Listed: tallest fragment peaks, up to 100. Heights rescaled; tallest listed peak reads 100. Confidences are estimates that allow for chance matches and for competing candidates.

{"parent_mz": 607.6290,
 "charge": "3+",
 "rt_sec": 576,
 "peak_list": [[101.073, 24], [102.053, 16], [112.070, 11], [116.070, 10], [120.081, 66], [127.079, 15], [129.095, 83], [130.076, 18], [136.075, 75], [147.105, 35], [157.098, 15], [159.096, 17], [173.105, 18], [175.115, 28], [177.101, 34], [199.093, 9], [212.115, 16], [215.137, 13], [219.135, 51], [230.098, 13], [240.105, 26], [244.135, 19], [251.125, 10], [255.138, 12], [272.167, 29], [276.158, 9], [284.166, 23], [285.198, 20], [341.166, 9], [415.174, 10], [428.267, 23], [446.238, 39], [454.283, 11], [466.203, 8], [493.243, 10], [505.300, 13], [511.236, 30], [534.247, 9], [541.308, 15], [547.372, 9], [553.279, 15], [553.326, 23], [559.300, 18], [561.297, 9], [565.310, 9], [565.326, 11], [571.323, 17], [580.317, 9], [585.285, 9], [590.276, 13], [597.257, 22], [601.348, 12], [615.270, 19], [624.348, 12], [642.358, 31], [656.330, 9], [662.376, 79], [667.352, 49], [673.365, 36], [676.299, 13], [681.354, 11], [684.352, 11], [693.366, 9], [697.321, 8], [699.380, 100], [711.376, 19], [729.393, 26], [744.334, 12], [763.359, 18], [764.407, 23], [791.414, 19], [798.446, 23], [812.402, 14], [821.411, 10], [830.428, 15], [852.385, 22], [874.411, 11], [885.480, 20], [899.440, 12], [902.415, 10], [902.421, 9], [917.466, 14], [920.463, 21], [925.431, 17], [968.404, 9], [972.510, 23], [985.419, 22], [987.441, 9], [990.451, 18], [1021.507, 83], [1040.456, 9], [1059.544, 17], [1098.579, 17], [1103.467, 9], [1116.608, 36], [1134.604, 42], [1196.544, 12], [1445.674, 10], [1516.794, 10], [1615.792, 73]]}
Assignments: y5 at 571.323 | y6 at 642.358 | y7 at 699.380 | y8 at 798.446 | y9 at 885.480 | y10 at 972.510 | y11 at 1059.544 | b5 at 615.270 | y6-H2O at 624.348 | b5-H2O at 597.257 | b6-H2O at 744.334 | a1 at 101.073 | imm(F) at 120.081
Candidate sequences:
1. QQETQFSSSVGASSLHK (firm)
Formula: C76H121N23O29
Theoretical neutral mass: 1819.8701 Da
Precursor error: -2.7 ppm
Share of listed intensity explained: 18%
Cleavages seen: 8 of 16
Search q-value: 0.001
Neutral mass: 1819.865 Da
Stretches of unproven order: Q1-Q5, S13-K17

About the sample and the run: Digested with trypsin.